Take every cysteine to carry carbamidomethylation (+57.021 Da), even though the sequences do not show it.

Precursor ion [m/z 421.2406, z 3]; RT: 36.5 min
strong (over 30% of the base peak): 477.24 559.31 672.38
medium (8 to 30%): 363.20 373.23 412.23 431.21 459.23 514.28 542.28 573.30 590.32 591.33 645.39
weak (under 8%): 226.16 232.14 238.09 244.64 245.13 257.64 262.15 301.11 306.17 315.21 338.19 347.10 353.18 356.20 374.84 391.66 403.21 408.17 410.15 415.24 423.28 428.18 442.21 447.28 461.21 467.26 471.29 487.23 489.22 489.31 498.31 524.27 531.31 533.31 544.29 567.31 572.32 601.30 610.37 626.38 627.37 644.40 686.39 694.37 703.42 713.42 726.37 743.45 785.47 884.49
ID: KPFWIINTSR
How sure: high
Calculated monoisotopic mass: 1260.6979 Da
Precursor error: +1.6 ppm
Backbone bonds with an ion: 8 of 9
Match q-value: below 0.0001
Protein match: D-3-phosphoglycerate dehydrogenase (SAMN05444388_10830, A0A1M5R7Q5)
Position in protein: 220-229
Protein's organism: Flavobacterium johnsoniae
Precursor neutral mass: 1260.700 Da
Order not fixed by the main ion series: S9-R10
Assigned peaks:
262.15: y2
363.20: y3
477.24: y4
590.32: y5
703.42: y6
567.31: y9^2
226.16: b2
373.23: b3
559.31: b4
672.38: b5
785.47: b6
459.23: y4-18
572.32: y5-18
573.30: y5-17
686.39: y6-17
356.20: b3-17
542.28: b4-17
531.31: a4
644.40: a5
415.24: precursor-18^3
245.13: internal PF
431.21: internal PFW

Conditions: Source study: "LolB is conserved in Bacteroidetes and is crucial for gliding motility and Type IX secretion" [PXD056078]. Source species: Flavobacterium johnsoniae. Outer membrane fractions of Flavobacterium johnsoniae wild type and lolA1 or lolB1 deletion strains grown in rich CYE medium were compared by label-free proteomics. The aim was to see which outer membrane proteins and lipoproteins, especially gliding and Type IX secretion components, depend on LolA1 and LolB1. Digestion of the proteins employed trypsin. What were the spectra measured on? timsTOF Pro.